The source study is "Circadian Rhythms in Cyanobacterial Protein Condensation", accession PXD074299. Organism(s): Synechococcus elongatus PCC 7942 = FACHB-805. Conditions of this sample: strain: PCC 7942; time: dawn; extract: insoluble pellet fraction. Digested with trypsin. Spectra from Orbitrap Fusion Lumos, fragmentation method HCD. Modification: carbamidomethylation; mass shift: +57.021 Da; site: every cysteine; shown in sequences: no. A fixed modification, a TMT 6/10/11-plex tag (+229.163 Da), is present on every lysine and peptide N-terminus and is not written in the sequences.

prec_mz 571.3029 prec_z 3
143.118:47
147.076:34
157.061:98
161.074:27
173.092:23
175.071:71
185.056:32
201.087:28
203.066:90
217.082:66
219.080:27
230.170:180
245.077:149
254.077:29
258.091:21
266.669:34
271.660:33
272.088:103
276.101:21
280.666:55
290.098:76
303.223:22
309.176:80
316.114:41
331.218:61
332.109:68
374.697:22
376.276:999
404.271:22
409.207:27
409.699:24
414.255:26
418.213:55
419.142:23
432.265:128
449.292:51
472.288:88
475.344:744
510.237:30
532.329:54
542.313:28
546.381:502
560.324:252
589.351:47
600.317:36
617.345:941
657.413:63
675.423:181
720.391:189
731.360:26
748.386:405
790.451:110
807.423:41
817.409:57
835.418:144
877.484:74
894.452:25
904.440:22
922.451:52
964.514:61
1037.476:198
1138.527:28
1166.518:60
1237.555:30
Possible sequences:
1. TTQGMSSDEAVK (0.99)
Modifications: only the fixed ones
Formula: C65[13C]8H124N16[15N]2O26S
Error: +0.3 ppm
Bonds covered: 11 of 11
Protein match: Carboxyl-terminal-processing protease (Synpcc7942_0712, Q31QC5)
Species: Synechococcus elongatus
Measured neutral mass: 1710.887 Da
Explained peaks: 147.076 is int(SS-CO), 157.061 is int(SS-H2O), 173.092 is int(EA-CO), 175.071 is int(SS), 185.056 is int(SD-H2O), 201.087 is int(EA), 203.066 is int(SD), 217.082 is int(DE-CO), 219.080 is int(MS), 230.170 is intact tag, 245.077 is int(DE), 258.091 is int(GMS-H2O), 272.088 is int(SSD-H2O), 276.101 is int(GMS), 290.098 is int(SSD), 303.223 is a1, 316.114 is int(DEA), 331.218 is b1, 332.109 is int(SDE), 376.276 is y1, 404.271 is a2, 414.255 is b2-H2O, 419.142 is int(SSDE), 432.265 is b2, 475.344 is y2, 532.329 is a3, 542.313 is b3-H2O, 546.381 is y3, 560.324 is b3, 589.351 is a4, 600.317 is b4-NH3, 617.345 is b4, 657.413 is y4-H2O, 675.423 is y4, 720.391 is a5, 731.360 is b5-NH3, 748.386 is b5, 790.451 is y5, 807.423 is a6, 817.409 is b6-H2O, 835.418 is b6, 877.484 is y6, 894.452 is a7, 904.440 is b7-H2O, 922.451 is b7, 964.514 is y7, 1037.476 is b8, 1138.527 is a9, 1166.518 is b9, 1237.555 is b10